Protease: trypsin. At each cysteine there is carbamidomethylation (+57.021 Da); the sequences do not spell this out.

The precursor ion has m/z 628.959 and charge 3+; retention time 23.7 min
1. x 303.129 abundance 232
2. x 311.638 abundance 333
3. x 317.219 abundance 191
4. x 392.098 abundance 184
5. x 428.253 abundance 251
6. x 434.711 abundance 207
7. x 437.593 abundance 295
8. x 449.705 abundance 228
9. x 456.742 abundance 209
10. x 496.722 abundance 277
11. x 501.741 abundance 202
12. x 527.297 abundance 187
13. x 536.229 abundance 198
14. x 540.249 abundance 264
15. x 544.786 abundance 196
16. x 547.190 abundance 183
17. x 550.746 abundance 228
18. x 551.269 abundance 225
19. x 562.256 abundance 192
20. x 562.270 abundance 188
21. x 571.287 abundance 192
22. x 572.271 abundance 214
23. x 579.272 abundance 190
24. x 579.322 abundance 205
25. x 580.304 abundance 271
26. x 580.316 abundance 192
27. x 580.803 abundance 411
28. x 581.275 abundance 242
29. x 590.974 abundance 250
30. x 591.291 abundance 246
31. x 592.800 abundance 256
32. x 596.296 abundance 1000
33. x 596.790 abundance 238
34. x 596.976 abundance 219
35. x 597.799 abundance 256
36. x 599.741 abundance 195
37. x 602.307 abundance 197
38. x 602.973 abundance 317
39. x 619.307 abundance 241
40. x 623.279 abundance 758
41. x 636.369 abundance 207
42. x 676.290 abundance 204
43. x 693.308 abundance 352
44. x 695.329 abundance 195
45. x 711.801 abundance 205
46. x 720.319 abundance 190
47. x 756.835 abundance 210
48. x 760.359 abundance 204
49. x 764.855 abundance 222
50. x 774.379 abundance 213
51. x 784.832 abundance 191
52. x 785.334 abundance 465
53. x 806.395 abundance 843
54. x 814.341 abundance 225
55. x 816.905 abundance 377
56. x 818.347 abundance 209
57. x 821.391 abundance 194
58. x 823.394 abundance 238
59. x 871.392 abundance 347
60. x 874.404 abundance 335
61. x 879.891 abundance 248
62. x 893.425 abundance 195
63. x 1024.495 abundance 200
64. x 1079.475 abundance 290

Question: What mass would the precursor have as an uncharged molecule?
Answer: Evaluating 3 × (m/z − 1.00728) gives 1883.855 Da.

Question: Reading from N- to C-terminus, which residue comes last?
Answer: Lysine (K)

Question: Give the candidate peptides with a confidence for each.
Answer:
#1 HNNQQALSHS[Phospho]IEEGLK [95%]

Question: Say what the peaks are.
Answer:
- 303.129: b5-NH3 2+
- 311.638: b5 2+
- 317.219: y3
- 392.098: int. SHS[Phospho]
- 428.253: y4-H2O
- 496.722: y8 2+
- 540.249: y9 2+
- 547.190: int. HS[Phospho]IE
- 596.296: precursor-H3PO4 3+
- 596.790: y10 2+
- 623.279: precursor-NH3 3+
- 676.290: b6-NH3
- 693.308: b6
- 711.801: b12-NH3 2+
- 720.319: b12 2+
- 760.359: y13 2+
- 784.832: b13 2+
- 806.395: b7
- 874.404: y15 2+
- 893.425: b8
- 1079.475: y9